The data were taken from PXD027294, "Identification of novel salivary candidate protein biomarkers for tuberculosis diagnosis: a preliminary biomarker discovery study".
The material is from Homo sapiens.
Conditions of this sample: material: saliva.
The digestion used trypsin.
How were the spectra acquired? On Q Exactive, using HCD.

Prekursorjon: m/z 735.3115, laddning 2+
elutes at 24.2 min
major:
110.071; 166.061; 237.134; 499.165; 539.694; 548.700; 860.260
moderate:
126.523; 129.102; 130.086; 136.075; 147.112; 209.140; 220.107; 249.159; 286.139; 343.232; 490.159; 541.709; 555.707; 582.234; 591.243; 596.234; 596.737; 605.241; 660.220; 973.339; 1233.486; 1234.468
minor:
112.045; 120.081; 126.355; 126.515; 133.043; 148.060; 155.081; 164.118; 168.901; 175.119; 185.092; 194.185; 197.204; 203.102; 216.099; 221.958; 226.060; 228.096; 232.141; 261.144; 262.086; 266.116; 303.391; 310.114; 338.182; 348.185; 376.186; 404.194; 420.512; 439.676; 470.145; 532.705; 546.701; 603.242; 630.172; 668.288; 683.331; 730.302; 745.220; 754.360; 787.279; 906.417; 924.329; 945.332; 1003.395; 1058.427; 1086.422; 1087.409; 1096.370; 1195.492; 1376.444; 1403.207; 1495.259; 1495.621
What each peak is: immonium H = 110.071, immonium C(cam) = 133.043, y1+ = 148.060, a2+ = 209.140, b2+ = 237.134, y2+ = 261.144, internal GDL = 286.139, internal HGD = 310.114, b3+ = 338.182, internal C(cam)HGD = 470.145, b9-H2O++ = 539.694, b9++ = 548.700, b10-H2O++ = 596.234, b10-H2O++ isotope = 596.737, b10++ = 605.241, y6+ = 683.331, b6+ = 787.279, b7+ = 924.329, y8+ = 1003.395, y10+ = 1233.486
Leading candidate: VHTEC(cam)C(cam)HGDLLE, 99%
Mods: carbamidomethylation on C5 and carbamidomethylation on C6
Molecular formula: C59H92N18O22S2
Calculated mass: 1468.6075 Da
Error: +0.6 ppm
Intensity explained: 40%
Protein's organism: Homo sapiens
Termini: one end was not made by the enzyme
Residues whose order the peaks leave open: V1-H2, G8-D9